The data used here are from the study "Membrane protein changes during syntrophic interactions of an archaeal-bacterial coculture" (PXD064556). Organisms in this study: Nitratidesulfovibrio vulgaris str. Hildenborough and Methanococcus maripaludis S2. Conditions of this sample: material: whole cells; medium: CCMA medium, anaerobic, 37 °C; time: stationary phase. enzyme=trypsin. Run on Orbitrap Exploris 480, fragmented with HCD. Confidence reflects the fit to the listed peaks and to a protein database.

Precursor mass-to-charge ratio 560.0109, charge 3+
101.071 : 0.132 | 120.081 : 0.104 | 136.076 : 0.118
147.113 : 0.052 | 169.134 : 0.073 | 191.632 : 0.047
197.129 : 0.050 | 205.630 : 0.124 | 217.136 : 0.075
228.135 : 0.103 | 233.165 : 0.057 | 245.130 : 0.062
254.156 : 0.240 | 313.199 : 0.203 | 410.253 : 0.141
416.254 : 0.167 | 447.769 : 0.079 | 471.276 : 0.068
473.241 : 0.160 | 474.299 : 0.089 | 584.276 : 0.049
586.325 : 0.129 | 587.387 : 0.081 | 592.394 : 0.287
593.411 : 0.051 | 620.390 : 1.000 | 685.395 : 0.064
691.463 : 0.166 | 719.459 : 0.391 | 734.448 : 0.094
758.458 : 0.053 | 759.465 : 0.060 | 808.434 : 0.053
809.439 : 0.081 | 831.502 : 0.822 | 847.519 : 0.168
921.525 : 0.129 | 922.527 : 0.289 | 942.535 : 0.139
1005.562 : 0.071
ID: RVGPPIVQPFIDLVK (prob. 99%)
Modified residues: none; Monoisotopic mass: 1676.9978 Da; Precursor mass error: +7.8 ppm; Explained intensity: 79%; Residues the ladder does not order: R1-G3, F10-I11, D12-V14
Explained peaks:
m/z 147.113: y1
m/z 474.299: y4
m/z 734.448: y6
m/z 831.502: y7
m/z 416.254: y7²⁺
m/z 313.199: b3
m/z 410.253: b4
m/z 205.630: b4²⁺
m/z 254.156: b5²⁺
m/z 620.390: b6
m/z 719.459: b7
m/z 847.519: b8
m/z 942.535: y8-NH3
m/z 471.276: y8-H2O²⁺
m/z 592.394: a6
m/z 691.463: a7
m/z 217.136: internal PF-CO
m/z 228.135: internal VQ
m/z 245.130: internal PF
m/z 473.241: internal PFID
m/z 586.325: internal PFIDL
m/z 685.395: internal PFIDLV
m/z 101.071: Imm-Q
m/z 120.081: Imm-F